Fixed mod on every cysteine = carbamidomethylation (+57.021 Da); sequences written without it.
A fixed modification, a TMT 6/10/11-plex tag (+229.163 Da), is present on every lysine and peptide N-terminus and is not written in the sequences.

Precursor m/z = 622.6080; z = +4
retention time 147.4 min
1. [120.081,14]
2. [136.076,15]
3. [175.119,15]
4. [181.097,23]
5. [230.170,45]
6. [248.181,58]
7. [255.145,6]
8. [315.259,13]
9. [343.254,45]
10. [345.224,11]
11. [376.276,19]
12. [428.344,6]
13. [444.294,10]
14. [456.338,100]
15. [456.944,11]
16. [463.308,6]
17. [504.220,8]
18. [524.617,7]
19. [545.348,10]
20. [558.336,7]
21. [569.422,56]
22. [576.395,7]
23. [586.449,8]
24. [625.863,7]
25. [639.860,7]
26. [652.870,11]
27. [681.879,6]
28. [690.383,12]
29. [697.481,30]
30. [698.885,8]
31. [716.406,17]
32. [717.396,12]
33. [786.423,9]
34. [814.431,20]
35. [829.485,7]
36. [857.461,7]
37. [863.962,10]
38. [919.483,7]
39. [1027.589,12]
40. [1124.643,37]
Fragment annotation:
m/z 456.338: b_2
m/z 569.422: b_3
m/z 230.170: cleaved tag
m/z 343.254: b_1
m/z 1124.643: y_11
m/z 697.481: b_4
m/z 716.406: y_7
m/z 175.119: y_1
m/z 315.259: a_1
m/z 1027.589: y_10
m/z 345.224: y_3
m/z 444.294: y_4
m/z 558.336: y_5
m/z 829.485: y_8
m/z 428.344: a_2
Leading candidate: LLIQVGHEPM[Oxidation]PPTLGTNVLGR
How sure: 90%
Molecular formula: C108[13C]4H188N29[15N]O31S
Calculated monoisotopic mass: 2486.3882 Da
Precursor error: +5.9 ppm
Backbone bonds with an ion: 12 of 20
Taxon: Homo sapiens

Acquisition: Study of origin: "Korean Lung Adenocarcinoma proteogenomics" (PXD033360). Species: Homo sapiens. Recorded for this sample: material: lung tissue; clinical group: never-smoker lung adenocarcinoma without EGFR or ALK alteration; extract: tryptic peptides, high-pH reversed-phase fraction, global proteome; fraction: 24. Enzyme used for proteolysis: trypsin. For these measurements the instrument was Q Exactive and fragmentation was done by HCD.